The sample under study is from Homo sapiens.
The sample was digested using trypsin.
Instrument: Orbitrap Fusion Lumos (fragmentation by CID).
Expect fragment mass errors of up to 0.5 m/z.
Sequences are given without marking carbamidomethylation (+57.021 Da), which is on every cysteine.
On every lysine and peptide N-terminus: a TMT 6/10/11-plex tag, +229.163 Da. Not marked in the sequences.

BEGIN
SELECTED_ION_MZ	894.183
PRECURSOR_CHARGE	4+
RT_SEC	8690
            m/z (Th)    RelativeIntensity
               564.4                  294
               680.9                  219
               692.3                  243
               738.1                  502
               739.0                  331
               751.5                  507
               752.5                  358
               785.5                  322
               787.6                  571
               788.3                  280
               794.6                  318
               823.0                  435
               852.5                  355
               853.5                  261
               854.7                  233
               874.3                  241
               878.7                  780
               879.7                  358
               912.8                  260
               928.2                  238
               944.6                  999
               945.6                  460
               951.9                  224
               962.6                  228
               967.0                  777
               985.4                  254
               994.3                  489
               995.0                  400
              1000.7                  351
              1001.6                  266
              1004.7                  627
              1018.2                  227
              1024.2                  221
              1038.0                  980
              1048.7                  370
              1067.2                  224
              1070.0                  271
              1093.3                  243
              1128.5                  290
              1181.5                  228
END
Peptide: GFGFITFEDEQSVDQAVNMHFHDIM[Oxidation]GK 0.55; or GFGFITFEDEQSVDQAVNM[Oxidation]HFHDIMGK 0.30
The fragments leave the site open.
From protein: DAZ-associated protein 1 (DAZAP1, Q96EP5); Protein positions: 155-181
Fragment assignments, taking the likeliest candidate: 680.9 (y(9)^2+); 738.1 (y(10)^2+); 787.6 (y(11)^2+); 823.0 (y(12)^2+); 944.6 (y(14)^2+); 994.3 (y(15)^2+); 692.3 (y(16)^3+); 751.5 (b(5)); 852.5 (b(6)); 1128.5 (b(8)); 1067.2 (b(26)^3+)